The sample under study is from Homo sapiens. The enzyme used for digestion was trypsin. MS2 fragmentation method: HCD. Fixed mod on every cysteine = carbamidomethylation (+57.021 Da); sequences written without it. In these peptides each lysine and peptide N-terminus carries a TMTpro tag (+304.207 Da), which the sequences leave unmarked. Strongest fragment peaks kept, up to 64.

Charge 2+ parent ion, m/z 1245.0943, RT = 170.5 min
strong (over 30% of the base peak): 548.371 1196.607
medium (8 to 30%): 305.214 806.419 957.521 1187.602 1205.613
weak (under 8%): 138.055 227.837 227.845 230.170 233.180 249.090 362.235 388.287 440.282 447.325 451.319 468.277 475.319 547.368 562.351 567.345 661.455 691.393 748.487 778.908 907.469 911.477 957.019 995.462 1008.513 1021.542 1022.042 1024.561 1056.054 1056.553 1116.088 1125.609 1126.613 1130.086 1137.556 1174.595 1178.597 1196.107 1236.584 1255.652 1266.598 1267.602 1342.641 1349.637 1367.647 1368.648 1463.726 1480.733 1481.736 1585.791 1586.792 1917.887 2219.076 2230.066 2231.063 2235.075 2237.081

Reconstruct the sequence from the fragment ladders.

The precursor ion at m/z 1245.0943 carries charge 2+, so its neutral mass is 2488.174 Da.

For the b series, read from the N-terminus and start from a proton (1.007):
b1 362.235: +361.228 = G with the terminal +304.21
b2 475.319: +113.084 = L/I
b3 562.351: +87.032 = S
b4 691.393: +129.042 = E
b5 806.419: +115.026 = D
b6 907.469: +101.050 = T
b7 1008.513: +101.044 = T
b8 1137.556: +129.043 = E
b9 1266.598: +129.042 = E
b10 1367.647: +101.049 = T
b11 1480.733: +113.086 = L/I
Step from the final b ion to the whole peptide (MH+ - H2O): 990.44 = a gap, not read here

From these steps alone: GLSEDTTEETL[990.44 Da]. L stands for leucine or isoleucine, which have the same mass.

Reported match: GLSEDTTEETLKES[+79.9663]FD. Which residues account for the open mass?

990.44 = K[+304.2071]ES[+79.9663]FD (calculated 990.438)
The peptide's calculated mass is 2488.176 Da.

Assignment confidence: 99%
Peak identities: 305.214 whole tag | 362.235 b1 | 447.325 a2 | 475.319 b2 | 562.351 b3 | 691.393 b4 | 806.419 b5 | 907.469 b6 | 911.477 y5-H3PO4 | 957.019 b12^2 | 1008.513 b7 | 1021.542 b13^2 | 1024.561 y6-H3PO4 | 1056.054 b14-H3PO4^2 | 1125.609 y7-H3PO4 | 1126.613 y7-H3PO4 13C | 1137.556 b8 | 1196.107 p-H3PO4^2 | 1236.584 p-NH3^2 | 1266.598 b9 | 1267.602 b9 13C | 1349.637 b10-H2O | 1367.647 b10 | 1480.733 b11 | 1481.736 b11 13C | 1585.791 y11-H3PO4